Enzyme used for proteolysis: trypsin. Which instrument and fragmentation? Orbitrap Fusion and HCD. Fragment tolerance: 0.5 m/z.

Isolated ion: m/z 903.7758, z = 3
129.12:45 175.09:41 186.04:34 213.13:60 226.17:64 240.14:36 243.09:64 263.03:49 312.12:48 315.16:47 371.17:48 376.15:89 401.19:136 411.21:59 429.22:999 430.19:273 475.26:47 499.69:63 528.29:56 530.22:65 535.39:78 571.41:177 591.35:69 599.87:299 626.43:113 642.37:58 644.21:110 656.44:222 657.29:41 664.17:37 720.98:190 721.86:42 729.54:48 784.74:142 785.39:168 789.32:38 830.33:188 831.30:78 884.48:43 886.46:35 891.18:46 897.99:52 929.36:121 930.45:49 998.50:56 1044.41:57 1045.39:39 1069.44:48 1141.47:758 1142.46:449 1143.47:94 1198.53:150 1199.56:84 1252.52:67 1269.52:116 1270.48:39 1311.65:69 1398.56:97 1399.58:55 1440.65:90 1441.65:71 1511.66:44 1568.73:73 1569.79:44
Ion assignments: 175.09 [y1], 240.14 [b2-18], 401.19 [y3], 499.69 [b8^2], 530.22 [y4], 535.39 [b9^2], 571.41 [y9^2], 599.87 [b10^2], 644.21 [y5], 656.44 [b11^2 or b5], 720.98 [b12^2], 784.74 [b13^2], 785.39 [b6], 830.33 [y6], 831.30 [y6 M+1], 884.48 [b7], 929.36 [y7], 930.45 [y7 M+1], 998.50 [b8], 1044.41 [y8], 1045.39 [y8 M+1], 1069.44 [b9], 1141.47 [y9], 1142.46 [y9 M+1], 1198.53 [b10], 1199.56 [b10 M+1], 1252.52 [y10-17], 1269.52 [y10], 1270.48 [y10 M+1], 1311.65 [b11], 1398.56 [y11], 1399.58 [y11 M+1], 1440.65 [b12], 1441.65 [b12 M+1], 1511.66 [y12], 1568.73 [b13], 1569.79 [b13 M+1]
Rank 1: KERLEEVNAELEQPDVWNEPER
Assignment confidence: secure
Modifications: none
Molecular formula: C116H181N33O42
Calculated mass: 2708.3042 Da
Mass error: +0.5 ppm
Explained intensity: 63%
Bonds covered: 15 of 21
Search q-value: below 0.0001
Observed mass: 2708.306 Da